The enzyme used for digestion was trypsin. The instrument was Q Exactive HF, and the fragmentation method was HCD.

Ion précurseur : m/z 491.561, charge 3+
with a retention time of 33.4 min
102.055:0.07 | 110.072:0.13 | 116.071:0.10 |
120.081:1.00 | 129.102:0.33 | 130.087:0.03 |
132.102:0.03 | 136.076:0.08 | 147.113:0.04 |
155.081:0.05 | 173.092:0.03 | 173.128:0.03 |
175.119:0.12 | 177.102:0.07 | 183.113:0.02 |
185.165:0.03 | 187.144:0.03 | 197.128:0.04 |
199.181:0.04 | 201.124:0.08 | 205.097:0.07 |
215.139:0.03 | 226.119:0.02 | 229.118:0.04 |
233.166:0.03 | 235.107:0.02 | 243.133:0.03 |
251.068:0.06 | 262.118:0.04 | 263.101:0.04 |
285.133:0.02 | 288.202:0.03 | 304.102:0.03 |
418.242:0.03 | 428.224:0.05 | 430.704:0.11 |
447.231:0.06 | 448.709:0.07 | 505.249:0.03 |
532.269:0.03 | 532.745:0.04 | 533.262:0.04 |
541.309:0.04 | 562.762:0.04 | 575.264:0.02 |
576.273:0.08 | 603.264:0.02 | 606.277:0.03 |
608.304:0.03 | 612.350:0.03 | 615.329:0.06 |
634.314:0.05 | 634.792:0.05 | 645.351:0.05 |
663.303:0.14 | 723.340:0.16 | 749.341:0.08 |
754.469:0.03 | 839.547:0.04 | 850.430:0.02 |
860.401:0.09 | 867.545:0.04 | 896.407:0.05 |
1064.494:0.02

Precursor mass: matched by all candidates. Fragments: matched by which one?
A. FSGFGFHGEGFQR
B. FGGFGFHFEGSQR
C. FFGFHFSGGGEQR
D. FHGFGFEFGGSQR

FGGFGFHFEGSQR, option B. Count the b and y ions that match: 3 for A, 13 for B, 2 for C and 4 for D.

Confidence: confident
Ion assignments:
immonium E	102.055
immonium H	110.072
immonium F	120.081
y1	175.119
a2	177.102
b2	205.097
b3	262.118
internal FH	285.133
y7^2	430.704
y4	447.231
y9^2	532.745
y5	576.273
y10^2	606.277
y11^2	634.792
y12^2	663.303
y6	723.340
y7	860.401
y9	1064.494